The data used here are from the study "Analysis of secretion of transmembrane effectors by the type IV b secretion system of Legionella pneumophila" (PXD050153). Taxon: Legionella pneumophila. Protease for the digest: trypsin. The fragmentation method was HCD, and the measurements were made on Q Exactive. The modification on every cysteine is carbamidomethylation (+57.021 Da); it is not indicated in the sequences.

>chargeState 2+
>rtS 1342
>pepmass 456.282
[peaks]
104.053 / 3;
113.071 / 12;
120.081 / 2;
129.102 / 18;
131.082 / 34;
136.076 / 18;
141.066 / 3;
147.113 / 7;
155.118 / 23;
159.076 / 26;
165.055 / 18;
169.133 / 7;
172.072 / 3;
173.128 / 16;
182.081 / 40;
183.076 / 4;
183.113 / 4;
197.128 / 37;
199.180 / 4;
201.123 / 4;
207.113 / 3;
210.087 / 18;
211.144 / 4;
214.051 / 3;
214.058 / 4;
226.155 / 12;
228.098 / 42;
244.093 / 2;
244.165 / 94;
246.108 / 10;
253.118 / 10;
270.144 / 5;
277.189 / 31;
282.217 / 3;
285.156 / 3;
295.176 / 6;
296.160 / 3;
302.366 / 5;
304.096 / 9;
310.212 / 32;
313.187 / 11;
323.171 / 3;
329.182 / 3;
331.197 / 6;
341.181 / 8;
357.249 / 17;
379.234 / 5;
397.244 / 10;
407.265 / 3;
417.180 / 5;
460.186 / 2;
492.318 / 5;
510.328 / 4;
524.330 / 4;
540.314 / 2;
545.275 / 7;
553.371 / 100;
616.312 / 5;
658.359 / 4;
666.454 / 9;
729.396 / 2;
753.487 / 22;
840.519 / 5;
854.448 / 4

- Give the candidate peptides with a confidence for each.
  * ASSIPVIPK: 99%

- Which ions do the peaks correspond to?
  129.102 is y1-H2O, 131.082 is a2, 141.066 is b2-H2O, 147.113 is y1, 159.076 is b2, 169.133 is int PV-CO, 173.128 is int SI-CO, 183.113 is int SI-H2O, 197.128 is int PV, 201.123 is int SI, 211.144 is int IP, 226.155 is y2-H2O, 228.098 is b3-H2O, 244.165 is y2, 246.108 is b3, 277.189 is y5²⁺, 310.212 is int IPV, 341.181 is b4-H2O, 357.249 is y3, 397.244 is int SIPV, 407.265 is int PVIP, 553.371 is y5, 666.454 is y6, 753.487 is y7, 840.519 is y8

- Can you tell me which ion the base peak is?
  The annotation at m/z 553.371 is y5, which stands for the last 5 residues (PVIPK), charge 1+.

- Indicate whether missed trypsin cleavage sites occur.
  No missed sites.

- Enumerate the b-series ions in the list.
  b2 and b3.